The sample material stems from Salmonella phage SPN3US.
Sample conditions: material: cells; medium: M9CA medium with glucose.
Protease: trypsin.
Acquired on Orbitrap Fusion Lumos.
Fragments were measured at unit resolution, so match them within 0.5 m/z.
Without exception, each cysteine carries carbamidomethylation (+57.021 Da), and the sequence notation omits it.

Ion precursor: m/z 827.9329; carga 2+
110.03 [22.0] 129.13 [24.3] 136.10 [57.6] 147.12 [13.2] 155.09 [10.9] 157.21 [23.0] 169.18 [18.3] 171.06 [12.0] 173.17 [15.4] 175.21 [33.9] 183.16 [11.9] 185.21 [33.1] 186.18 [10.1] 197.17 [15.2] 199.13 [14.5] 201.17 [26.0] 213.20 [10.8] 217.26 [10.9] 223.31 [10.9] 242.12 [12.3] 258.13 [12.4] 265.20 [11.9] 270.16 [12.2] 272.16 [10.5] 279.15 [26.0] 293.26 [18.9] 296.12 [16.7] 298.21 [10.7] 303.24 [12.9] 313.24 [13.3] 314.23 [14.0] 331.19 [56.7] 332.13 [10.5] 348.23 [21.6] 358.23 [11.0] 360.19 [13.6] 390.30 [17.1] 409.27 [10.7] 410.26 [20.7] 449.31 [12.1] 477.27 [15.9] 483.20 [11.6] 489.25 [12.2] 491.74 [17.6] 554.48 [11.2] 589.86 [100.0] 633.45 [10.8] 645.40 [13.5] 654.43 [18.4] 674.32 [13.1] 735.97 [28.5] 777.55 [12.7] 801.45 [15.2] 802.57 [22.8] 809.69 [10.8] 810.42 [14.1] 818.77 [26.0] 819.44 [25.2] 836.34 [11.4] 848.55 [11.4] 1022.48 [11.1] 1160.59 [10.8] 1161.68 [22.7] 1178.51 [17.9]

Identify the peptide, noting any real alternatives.
ALYEPVYPLYDRR, 99%

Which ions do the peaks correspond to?
589.86 y9++ | 136.10 immonium Y | 331.19 y2+ | 175.21 y1+ | 185.21 b2+ | 735.97 y11++ | 819.44 y6+ | 157.21 a2+ | 1161.68 y9-NH3+ | 348.23 b3+ | 410.26 y6++ | 654.43 y10++ | 1178.51 y9+ | 477.27 b4+ | 801.45 y6-H2O+ | 314.23 y2-NH3+ | 645.40 a6+ or y10-H2O++ | 313.24 y2-H2O+ | 449.31 a4+ | 836.34 b7+

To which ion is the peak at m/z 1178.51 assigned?
m/z 1178.51 represents y9+, namely the last 9 residues (PVYPLYDRR), charge 1+.

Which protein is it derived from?
Putative virion structural protein 26 (SPN3US_0259, G5DF02), residues 466 to 478.

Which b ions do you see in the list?
b2, b3, b4 and b7.

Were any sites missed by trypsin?
1 missed, following R12.